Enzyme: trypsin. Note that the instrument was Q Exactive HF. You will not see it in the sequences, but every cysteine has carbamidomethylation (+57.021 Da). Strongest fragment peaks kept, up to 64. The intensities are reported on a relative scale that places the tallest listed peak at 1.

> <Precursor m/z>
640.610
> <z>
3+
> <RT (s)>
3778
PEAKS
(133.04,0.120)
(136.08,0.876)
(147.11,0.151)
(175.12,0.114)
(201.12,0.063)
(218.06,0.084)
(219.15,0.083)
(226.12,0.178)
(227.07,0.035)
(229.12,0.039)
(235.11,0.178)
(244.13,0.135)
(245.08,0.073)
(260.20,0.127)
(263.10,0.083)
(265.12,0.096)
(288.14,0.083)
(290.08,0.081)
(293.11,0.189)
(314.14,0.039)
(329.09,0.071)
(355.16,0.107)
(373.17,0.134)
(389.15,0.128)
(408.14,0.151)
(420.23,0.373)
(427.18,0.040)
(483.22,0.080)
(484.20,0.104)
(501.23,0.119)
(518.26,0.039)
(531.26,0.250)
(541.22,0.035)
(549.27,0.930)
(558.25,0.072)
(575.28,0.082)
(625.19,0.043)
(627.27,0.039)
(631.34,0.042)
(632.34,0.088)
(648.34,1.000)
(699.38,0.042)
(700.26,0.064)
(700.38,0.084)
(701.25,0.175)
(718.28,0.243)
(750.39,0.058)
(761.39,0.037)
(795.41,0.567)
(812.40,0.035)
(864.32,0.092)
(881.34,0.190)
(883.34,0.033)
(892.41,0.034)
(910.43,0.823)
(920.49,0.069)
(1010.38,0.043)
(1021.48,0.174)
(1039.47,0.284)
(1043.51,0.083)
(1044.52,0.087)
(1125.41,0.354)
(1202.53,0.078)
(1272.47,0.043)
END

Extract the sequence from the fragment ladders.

The precursor at m/z 640.610 with charge 3+ has a neutral mass of 1918.808 Da.

y ladder as read from the C-terminus, with water plus a proton (19.018) as the base:
y1 147.11: +128.09 = K
y2 260.20: +113.09 = L/I
y3 420.23: +160.03 = C(+57.02)
y4 549.27: +129.04 = E
y5 648.34: +99.07 = V
y6 795.41: +147.07 = F
y7 910.43: +115.02 = D
y8 1039.47: +129.04 = E
y9 1202.53: +163.06 = Y
Between the last y ion and the whole peptide (MH+): 717.29 = a gap, left open

b series, N-terminal residue first, counted from a proton (1.007):
b2 244.13: +243.12 = a gap that fits D + K, or R + S (order open)
b3 373.17: +129.04 = E
b4 501.23: +128.06 = Q
b5 558.25: +57.02 = G
b6 718.28: +160.03 = C(+57.02)
b7 881.34: +163.06 = Y
b8 1010.38: +129.04 = E
b9 1125.41: +115.03 = D
b10 1272.47: +147.06 = F

These singly charged ions give only part of the sequence: {243.12}EQGCYEDFVECLK. Each L may be isoleucine.

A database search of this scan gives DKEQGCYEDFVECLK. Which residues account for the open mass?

DK weighs 243.122, for the gap of 243.12.
Whole peptide: calculated 1918.808 Da, measured 1918.808.

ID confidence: 99%
Identified fragments: [(147.11, "y1"), (260.20, "y2"), (420.23, "y3"), (549.27, "y4"), (648.34, "y5"), (795.41, "y6"), (910.43, "y7"), (1039.47, "y8"), (1202.53, "y9"), (244.13, "b2"), (373.17, "b3"), (501.23, "b4"), (558.25, "b5"), (718.28, "b6"), (881.34, "b7"), (1010.38, "b8"), (1125.41, "b9"), (1272.47, "b10"), (531.26, "y4-H2O"), (892.41, "y7-H2O"), (226.12, "b2-H2O"), (355.16, "b3-H2O"), (483.22, "b4-H2O"), (484.20, "b4-NH3"), (541.22, "b5-NH3"), (700.26, "b6-H2O"), (701.25, "b6-NH3"), (864.32, "b7-NH3"), (201.12, "int. VE-CO"), (218.06, "int. GC"), (227.07, "int. ED-H2O"), (229.12, "int. VE"), (235.11, "int. DF-CO"), (245.08, "int. ED"), (263.10, "int. DF"), (265.12, "int. YE-CO"), (290.08, "int. EC"), (293.11, "int. YE"), (389.15, "int. VEC"), (408.14, "int. YED"), (133.04, "imm(C(cam))"), (136.08, "imm(Y)")]